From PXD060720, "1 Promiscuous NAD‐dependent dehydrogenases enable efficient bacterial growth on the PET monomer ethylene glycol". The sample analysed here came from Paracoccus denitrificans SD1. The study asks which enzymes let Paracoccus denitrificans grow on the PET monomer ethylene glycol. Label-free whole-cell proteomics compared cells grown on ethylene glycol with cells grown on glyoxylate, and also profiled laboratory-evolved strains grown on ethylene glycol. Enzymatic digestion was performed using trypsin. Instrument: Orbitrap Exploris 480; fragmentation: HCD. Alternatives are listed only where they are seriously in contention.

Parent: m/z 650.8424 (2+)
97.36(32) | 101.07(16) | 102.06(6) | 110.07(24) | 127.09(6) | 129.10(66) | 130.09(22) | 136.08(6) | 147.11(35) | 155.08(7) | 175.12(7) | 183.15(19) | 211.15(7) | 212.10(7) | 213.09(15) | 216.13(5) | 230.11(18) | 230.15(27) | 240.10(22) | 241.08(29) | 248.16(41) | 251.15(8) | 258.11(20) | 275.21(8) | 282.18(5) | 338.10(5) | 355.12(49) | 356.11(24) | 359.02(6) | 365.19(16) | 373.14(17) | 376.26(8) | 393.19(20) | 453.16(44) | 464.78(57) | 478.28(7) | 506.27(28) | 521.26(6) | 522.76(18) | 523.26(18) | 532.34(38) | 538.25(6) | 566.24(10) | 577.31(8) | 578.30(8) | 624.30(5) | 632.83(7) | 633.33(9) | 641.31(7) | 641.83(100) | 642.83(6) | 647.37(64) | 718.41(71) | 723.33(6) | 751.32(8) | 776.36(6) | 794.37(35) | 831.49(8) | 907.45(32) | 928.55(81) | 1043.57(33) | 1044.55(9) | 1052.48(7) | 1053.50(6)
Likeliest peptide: QEDPLAN(+0.98)GVTKK (99%)
Mass error: +2.5 ppm | Explained intensity: 69% | Bonds covered: 9 of 11 | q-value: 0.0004 | Residues the ladder does not order: Q1-E2, G8-V9
Marked peaks: 101.07 a1+ | 102.06 Imm-E | 129.10 y1-H2O+ | 130.09 y1-NH3+ | 147.11 y1+ | 183.15 internal-PL-CO | 211.15 internal-PL | 213.09 internal-DP | 230.11 a2+ | 230.15 internal-TK | 240.10 b2-H2O+ | 241.08 b2-NH3+ | 258.11 b2+ | 275.21 y2+ | 282.18 internal-PLA | 355.12 b3-H2O+ | 356.11 b3-NH3+ | 373.14 b3+ | 376.26 y3+ | 453.16 b4-NH3+ | 464.78 y9++ | 532.34 y5+ | 566.24 b5-NH3+ | 578.30 y11-NH3++ | 641.83 prec-H2O++ | 647.37 y6+ | 718.41 y7+ | 751.32 b7-H2O+ | 831.49 y8+ | 928.55 y9+ | 1043.57 y10+